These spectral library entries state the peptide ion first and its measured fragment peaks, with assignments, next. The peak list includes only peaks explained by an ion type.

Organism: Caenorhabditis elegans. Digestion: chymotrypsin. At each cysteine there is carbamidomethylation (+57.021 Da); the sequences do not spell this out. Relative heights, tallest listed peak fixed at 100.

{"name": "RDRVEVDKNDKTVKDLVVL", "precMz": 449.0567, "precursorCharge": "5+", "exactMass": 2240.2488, "peak_list": [[201.123, 23, "int(TV)"], [231.171, 15, "y2+"], [244.129, 10, "int(DK)"], [272.136, 13, "b2+"], [656.348, 21, "b5+"], [853.419, 16, "b7-NH3+"], [870.444, 100, "b7+"], [998.540, 26, "b8+"], [1095.563, 18, "b9-NH3+"], [1210.584, 10, "b10-NH3+"], [1227.610, 99, "b10+"], [1338.683, 19, "b11-NH3+"], [1355.704, 93, "b11+"], [1456.755, 31, "b12+"], [1527.823, 19, "a13+"], [1537.810, 13, "b13-H2O+"], [1555.821, 46, "b13+"], [1683.915, 40, "b14+"], [1780.933, 58, "b15-H2O+"], [1798.943, 74, "b15+"], [1884.031, 45, "a16+"], [1894.017, 12, "b16-H2O+"], [1912.030, 50, "b16+"], [1983.101, 75, "a17+"], [2011.097, 18, "b17+"]]}
Posterior probability: 99%